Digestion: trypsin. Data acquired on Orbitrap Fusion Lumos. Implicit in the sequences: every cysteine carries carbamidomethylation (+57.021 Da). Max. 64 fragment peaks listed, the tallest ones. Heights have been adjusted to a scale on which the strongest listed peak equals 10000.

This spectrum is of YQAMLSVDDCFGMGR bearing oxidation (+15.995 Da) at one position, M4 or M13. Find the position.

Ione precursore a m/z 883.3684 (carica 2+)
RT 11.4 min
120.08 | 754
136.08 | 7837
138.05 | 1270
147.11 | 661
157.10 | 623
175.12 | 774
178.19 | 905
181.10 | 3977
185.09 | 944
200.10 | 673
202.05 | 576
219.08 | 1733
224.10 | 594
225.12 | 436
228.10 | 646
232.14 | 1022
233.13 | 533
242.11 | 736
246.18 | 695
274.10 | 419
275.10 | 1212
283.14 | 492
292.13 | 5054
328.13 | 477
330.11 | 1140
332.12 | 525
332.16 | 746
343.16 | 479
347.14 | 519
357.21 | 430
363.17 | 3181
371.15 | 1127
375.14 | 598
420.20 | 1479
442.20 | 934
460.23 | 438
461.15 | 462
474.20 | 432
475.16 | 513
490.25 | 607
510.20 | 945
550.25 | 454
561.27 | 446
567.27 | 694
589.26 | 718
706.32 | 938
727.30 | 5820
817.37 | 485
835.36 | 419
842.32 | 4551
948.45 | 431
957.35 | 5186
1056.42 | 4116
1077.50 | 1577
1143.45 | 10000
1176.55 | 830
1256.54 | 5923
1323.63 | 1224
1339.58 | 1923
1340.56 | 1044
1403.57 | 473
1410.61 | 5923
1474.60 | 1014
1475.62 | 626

Evidence: y6 at 727.30, y10 at 1143.45 and y11 at 1256.54. Fits M4. Does not fit M13. With the modification at M4, the peptide reads YQAM(+15.99)LSVDDCFGMGR.

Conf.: very strong, 99%
Marked peaks:
175.12,y1 +R
232.14,y2 +G
420.20,y4 +GM
567.27,y5 +F
727.30,y6 +C
842.32,y7 +D
957.35,y8 +D
1056.42,y9 +V
1143.45,y10 +S
1256.54,y11 +L
1474.60,y13 +AM(+15.99)
292.13,b2 +YQ
363.17,b3 +A
510.20,b4 +M(+15.99)
1403.57,b12
1410.61,y13-CH4SO
275.10,b2-NH3
200.10,int QA
219.08,int AM(+15.99)
332.16,int AM(+15.99)L
120.08,immonium F
136.08,immonium Y